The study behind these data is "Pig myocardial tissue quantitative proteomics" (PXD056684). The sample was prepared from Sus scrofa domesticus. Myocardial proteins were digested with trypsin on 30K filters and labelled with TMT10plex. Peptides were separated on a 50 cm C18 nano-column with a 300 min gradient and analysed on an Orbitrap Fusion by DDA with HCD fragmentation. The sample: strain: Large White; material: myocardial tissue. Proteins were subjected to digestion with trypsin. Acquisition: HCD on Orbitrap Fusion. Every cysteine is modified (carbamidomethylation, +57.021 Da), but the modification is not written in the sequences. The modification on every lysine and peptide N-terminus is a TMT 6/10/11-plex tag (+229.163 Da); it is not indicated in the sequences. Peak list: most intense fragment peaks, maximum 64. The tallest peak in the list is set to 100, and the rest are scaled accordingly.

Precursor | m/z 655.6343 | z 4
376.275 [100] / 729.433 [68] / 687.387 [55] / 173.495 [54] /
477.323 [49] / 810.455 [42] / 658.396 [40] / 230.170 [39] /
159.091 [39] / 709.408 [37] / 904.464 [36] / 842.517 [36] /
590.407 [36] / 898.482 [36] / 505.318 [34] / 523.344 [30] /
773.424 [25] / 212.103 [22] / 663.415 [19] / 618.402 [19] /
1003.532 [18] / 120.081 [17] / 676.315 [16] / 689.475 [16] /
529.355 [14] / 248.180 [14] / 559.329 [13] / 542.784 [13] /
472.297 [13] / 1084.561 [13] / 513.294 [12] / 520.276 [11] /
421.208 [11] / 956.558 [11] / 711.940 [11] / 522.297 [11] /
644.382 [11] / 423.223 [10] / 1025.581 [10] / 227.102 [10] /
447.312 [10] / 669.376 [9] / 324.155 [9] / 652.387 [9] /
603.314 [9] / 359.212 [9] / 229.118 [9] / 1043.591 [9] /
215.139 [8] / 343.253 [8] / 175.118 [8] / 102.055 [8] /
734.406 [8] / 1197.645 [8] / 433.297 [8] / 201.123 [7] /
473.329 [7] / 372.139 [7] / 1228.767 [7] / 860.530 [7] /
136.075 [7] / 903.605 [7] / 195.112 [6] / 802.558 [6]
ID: EISQPNWIPPPEVTLVLTK
Conf.: 99%
Competing matches: none close
Modifications: only the fixed ones | Elemental formula: C117[13C]8H201N25[15N]2O33 | Precursor error: -0.3 ppm | Share of listed intensity explained: 42% | Bond coverage: 15 of 18 | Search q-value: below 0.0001
Interpreted peaks:
376.275 [100] <y(1)> / 729.433 [68] <unassigned> / 687.387 [55] <b(4)> / 173.495 [54] <unassigned> /
477.323 [49] <y(2)> / 810.455 [42] <unassigned> / 658.396 [40] <unassigned> / 230.170 [39] <tag ion> /
159.091 [39] <imm. W> / 709.408 [37] <unassigned> / 904.464 [36] <unassigned> / 842.517 [36] <unassigned> /
590.407 [36] <y(3)> / 898.482 [36] <b(6)> / 505.318 [34] <unassigned> / 523.344 [30] <unassigned> /
773.424 [25] <unassigned> / 212.103 [22] <unassigned> / 663.415 [19] <y(10)^2> / 618.402 [19] <unassigned> /
1003.532 [18] <unassigned> / 120.081 [17] <unassigned> / 676.315 [16] <unassigned> / 689.475 [16] <y(4)> /
529.355 [14] <unassigned> / 248.180 [14] <unassigned> / 559.329 [13] <b(3)> / 542.784 [13] <unassigned> /
472.297 [13] <b(2)> / 1084.561 [13] <b(7)> / 513.294 [12] <unassigned> / 520.276 [11] <internal PPPEV> /
421.208 [11] <internal PPPE> / 956.558 [11] <unassigned> / 711.940 [11] <y(11)^2> / 522.297 [11] <unassigned> /
644.382 [11] <unassigned> / 423.223 [10] <internal PPEV> / 1025.581 [10] <unassigned> / 227.102 [10] <unassigned> /
447.312 [10] <unassigned> / 669.376 [9] <b(4)-H2O> / 324.155 [9] <internal PPE> / 652.387 [9] <unassigned> /
603.314 [9] <unassigned> / 359.212 [9] <b(1)> / 229.118 [9] <unassigned> / 1043.591 [9] <unassigned> /
215.139 [8] <unassigned> / 343.253 [8] <unassigned> / 175.118 [8] <unassigned> / 102.055 [8] <imm. E> /
734.406 [8] <unassigned> / 1197.645 [8] <b(8)> / 433.297 [8] <unassigned> / 201.123 [7] <unassigned> /
473.329 [7] <unassigned> / 372.139 [7] <unassigned> / 1228.767 [7] <y(9)> / 860.530 [7] <unassigned> /
136.075 [7] <unassigned> / 903.605 [7] <y(6)> / 195.112 [6] <unassigned> / 802.558 [6] <y(5)>
Probably mixed in: LSVEALNSLTGEFK (3+), giving y(2) 523.34, b(3) 529.36, y(3) 652.39, b(4) 658.40, y(4) 709.41, b(5) 729.43, y(5) 810.46, b(6) 842.52, b(7) 956.56, b(8) 1043.59